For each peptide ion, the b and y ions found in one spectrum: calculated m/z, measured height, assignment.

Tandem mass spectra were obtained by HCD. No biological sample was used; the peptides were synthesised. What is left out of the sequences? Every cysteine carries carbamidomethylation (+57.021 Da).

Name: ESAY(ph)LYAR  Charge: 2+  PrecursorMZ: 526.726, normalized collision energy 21
175.119 | 13 y1
217.082 | 6 b2
246.156 | 34 y2
288.119 | 1 b3
383.170 | 1 y5^2+
409.219 | 53 y3
418.689 | 100 y6^2+
462.205 | 13 y7^2+
522.303 | 54 y4
531.149 | 2 b4
644.233 | 1 b5
765.333 | 40 y5
836.370 | 20 y6
923.402 | 3 y7

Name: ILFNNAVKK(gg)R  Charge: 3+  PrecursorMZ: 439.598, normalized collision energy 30
175.119 | 39 y1
227.175 | 46 b2
273.180 | 5 y3^2+
322.714 | 4 y4^2+
358.232 | 8 y5^2+
415.254 | 49 y6^2+
417.257 | 55 y2
472.275 | 45 y7^2+
488.287 | 5 b4
545.809 | 70 y8^2+
602.352 | 39 y9^2+
644.420 | 7 y4
715.457 | 8 y5
829.500 | 100 y6
943.543 | 59 y7
1090.612 | 6 y8

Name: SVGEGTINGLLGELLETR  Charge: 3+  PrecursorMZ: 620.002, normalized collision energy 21
187.108 | 56 b2
244.129 | 8 b3
276.167 | 2 y2
316.192 | 6 y5^2+
373.172 | 10 b4
380.714 | 2 y6^2+
405.209 | 33 y3
409.224 | 5 y7^2+
465.766 | 18 y8^2+
518.293 | 44 y4
531.241 | 3 b6
550.819 | 2 y10^2+
607.841 | 3 y11^2+
631.377 | 21 y5
644.325 | 3 b7
664.383 | 4 y12^2+
743.417 | 10 y14^2+
758.368 | 4 b8
760.420 | 15 y6
815.389 | 28 b9
817.441 | 94 y7
836.449 | 100 y16^2+
928.473 | 37 b10
930.525 | 43 y8
1041.557 | 7 b11
1098.579 | 3 b12
1100.631 | 5 y10
1214.674 | 4 y11
1227.622 | 16 b13
1340.706 | 4 b14

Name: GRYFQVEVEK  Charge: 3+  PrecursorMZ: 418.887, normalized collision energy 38
147.113 | 60 y1
214.130 | 100 b2
276.155 | 50 y2
375.224 | 35 y3
377.193 | 63 b3
504.266 | 34 y4
524.262 | 63 b4
603.335 | 23 y5
652.320 | 45 b5

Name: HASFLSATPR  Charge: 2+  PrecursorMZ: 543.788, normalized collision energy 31
175.119 | 2 y1
209.103 | 78 b2
272.172 | 5 y2
296.135 | 6 b3
373.219 | 2 y3
443.204 | 3 b4
444.257 | 3 y4
531.289 | 16 y5
556.288 | 4 b5
643.320 | 1 b6
644.373 | 12 y6
791.441 | 18 y7
815.405 | 1 b8
878.473 | 100 y8
949.510 | 50 y9

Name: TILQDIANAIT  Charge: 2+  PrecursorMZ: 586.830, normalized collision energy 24
120.066 | 27 y1
215.139 | 17 b2
233.150 | 11 y2
571.309 | 4 b5
684.393 | 8 b6
755.430 | 6 b7
869.473 | 23 b8
940.510 | 100 b9
1053.594 | 18 b10

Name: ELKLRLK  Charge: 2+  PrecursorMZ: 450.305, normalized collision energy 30
147.113 | 38 y1
243.134 | 11 b2
260.197 | 9 y2
265.195 | 3 y4^2+
329.242 | 47 y5^2+
371.229 | 8 b3
377.253 | 43 b6^2+
385.784 | 45 y6^2+
416.298 | 35 y3
529.382 | 100 y4
657.477 | 87 y5
753.498 | 22 b6

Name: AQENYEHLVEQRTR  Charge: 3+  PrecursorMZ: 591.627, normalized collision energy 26
200.103 | 21 b2
280.667 | 4 y4^2+
329.146 | 4 b3
345.188 | 1 y5^2+
394.722 | 2 y6^2+
451.264 | 2 y7^2+
519.794 | 5 y8^2+
584.315 | 10 y9^2+
665.847 | 10 y10^2+
722.868 | 27 y11^2+
787.390 | 100 y12^2+
851.419 | 2 y13^2+